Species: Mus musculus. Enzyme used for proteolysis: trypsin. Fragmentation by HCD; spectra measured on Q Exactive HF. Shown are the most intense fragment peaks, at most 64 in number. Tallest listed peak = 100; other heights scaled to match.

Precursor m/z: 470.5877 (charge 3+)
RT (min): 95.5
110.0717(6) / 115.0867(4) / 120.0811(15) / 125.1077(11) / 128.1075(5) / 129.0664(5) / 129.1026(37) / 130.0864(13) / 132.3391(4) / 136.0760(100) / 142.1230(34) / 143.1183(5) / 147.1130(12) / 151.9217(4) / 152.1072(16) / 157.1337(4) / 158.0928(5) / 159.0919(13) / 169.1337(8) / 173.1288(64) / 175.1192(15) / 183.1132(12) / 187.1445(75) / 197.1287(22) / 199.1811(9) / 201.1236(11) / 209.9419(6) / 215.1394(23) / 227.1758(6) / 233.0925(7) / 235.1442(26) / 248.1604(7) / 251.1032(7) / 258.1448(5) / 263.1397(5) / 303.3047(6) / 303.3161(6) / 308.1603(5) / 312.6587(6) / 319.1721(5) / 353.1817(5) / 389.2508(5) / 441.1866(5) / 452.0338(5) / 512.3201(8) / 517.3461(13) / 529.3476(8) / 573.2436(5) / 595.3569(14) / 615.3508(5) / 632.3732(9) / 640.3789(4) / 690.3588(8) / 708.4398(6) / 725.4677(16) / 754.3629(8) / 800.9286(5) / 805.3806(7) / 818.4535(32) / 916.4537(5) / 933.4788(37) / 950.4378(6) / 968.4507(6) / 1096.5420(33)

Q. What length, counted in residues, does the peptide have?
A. The peptide has 11 residues.

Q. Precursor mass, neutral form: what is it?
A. 1408.741 Da, where the mass equals 3 times (m/z − 1.00728).

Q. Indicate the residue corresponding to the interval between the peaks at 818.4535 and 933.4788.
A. The observed gap, 115.0253, agrees with the residue mass of aspartate (D), 115.0269.

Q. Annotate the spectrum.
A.
136.0760 imm Y
187.1445 a_2
173.1288 internal TV-28
933.4788 y_7
129.1026 y_1-18
1096.5420 y_8
818.4535 y_6
235.1442 internal VY-28
215.1394 b_2
197.1287 b_2-18
517.3461 y_4
130.0864 y_1-17
159.0919 imm W
183.1132 internal TV-18
147.1130 y_1
201.1236 internal TV
632.3732 y_5
248.1604 y_2
573.2436 internal DWDR
615.3508 y_5-17
263.1397 internal VY
916.4537 y_7-17

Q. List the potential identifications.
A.
  LTVYDWDRLTK 99%

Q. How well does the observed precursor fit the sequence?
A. Theoretical m/z 470.5856; mass error +4.4 ppm.